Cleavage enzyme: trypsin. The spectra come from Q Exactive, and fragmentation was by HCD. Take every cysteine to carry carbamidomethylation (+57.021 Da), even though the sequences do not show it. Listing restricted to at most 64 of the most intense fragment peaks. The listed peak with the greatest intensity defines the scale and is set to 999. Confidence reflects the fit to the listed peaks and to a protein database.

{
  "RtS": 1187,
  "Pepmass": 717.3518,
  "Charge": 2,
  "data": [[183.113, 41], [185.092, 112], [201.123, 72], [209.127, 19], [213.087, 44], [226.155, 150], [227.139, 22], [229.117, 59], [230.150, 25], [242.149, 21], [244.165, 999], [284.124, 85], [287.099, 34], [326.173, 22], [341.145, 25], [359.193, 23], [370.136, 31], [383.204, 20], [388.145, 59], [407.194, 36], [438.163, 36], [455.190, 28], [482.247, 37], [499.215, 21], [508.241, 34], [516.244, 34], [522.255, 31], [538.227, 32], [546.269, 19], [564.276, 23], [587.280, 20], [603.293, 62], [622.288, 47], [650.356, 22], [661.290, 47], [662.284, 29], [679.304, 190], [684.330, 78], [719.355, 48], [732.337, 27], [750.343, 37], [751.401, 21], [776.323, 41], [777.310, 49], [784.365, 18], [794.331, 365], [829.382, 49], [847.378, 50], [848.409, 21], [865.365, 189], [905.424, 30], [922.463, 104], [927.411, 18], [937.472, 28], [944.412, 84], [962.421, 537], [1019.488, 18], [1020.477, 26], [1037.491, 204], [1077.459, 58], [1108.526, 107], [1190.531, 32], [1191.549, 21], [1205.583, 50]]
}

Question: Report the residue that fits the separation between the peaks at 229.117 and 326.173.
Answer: Measured gap 97.056 versus residue mass 97.053: a match to proline (P).

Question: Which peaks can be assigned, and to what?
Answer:
201.123  a2
226.155  y2-18
227.139  y2-17
229.117  b2
244.165  y2
284.124  int. DPA
287.099  int. N(deam)GN
326.173  b3
341.145  int. PAN(deam)G
359.193  y3
388.145  int. N(deam)GNT
407.194  int. KYD
455.190  int. PAN(deam)GN
508.241  int. TKYD
522.255  y4
603.293  y11(2+)
650.356  y5
751.401  y6
848.409  y7-17
922.463  y8
1019.488  y9-18
1037.491  y9
1108.526  y10
1190.531  b11
1205.583  y11

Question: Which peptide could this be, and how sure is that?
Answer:
* IDPAN(deam)GNTKYDPK, probability 0.98